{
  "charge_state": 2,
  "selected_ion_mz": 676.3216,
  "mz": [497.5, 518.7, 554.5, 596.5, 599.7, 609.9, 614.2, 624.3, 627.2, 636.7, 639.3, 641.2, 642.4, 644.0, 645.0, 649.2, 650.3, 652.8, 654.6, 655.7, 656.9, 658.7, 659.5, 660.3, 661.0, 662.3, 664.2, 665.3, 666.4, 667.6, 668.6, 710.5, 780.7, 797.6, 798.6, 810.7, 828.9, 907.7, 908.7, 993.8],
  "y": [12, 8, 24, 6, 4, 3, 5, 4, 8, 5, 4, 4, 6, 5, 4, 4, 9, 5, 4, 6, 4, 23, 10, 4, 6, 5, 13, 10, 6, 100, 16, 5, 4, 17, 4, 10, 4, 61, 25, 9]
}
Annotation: 596.5 = y5 | 710.5 = y6 +N | 797.6 = y7 +S | 993.8 = y9 +PV | 497.5 = y9++ | 554.5 = y10++ +N | 642.4 = b6 | 667.6 = precursor-H2O++ | 798.6 = y7 M+1
Ranking:
* EDNPVSNGHNIR [probable]
Modifications: none
Formula: C54H86N20O21
Theoretical neutral mass: 1350.6276 Da
Cleavages seen: 5 of 11
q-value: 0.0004
Precursor neutral mass: 1350.629 Da

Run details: The material is from Selaginella moellendorffii. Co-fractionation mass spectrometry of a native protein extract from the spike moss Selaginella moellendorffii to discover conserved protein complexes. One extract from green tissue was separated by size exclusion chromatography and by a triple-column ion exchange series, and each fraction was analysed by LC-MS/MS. Experimental condition: run type: fraction series; material: green tissue; extract: native protein extract, size exclusion chromatography; fraction: SEC fraction 26. Digestion was done with trypsin. Data acquired on Orbitrap Fusion Lumos. Fragment tolerance: 0.5 m/z.